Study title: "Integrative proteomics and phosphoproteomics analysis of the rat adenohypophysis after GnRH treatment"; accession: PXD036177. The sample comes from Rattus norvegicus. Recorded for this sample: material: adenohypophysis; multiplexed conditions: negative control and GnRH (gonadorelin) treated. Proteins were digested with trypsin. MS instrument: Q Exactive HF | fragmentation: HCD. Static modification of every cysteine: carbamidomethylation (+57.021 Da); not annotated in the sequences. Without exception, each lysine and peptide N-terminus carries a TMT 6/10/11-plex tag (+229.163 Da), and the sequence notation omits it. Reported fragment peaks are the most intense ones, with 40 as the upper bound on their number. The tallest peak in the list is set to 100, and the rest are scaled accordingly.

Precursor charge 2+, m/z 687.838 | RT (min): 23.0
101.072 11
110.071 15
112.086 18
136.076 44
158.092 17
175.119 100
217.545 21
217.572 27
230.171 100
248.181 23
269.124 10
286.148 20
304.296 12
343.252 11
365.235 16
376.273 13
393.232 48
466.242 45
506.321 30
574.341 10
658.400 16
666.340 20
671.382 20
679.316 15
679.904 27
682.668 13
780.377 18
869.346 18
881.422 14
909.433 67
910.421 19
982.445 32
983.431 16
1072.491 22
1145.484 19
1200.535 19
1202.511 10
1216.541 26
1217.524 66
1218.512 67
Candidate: YLCNEYQR
ID confidence: confident
Mods: only the fixed ones
Molecular formula: C57[13C]4H92N15[15N]O18S
Intensity explained: 59%
Cleavages seen: 7 of 7
From protein: Carboxypeptidase E (Cpe, P15087)
Position in protein: 130-137
Protein's organism: Rattus norvegicus
Stretches of unproven order: none
Explained peaks: y1 175.119 | y3 466.242 | y6 869.346 | y7 982.445 | b1 393.232 | b2 506.321 | b3 666.340 | b4 780.377 | b5 909.433 | b6 1072.491 | b7 1200.535 | y1-NH3 158.092 | y2-NH3 286.148 | a1 365.235 | p-NH3^2+ 679.316 | imm Q 101.072 | imm R-NH3 112.086 | imm Y 136.076 | intact tag 230.171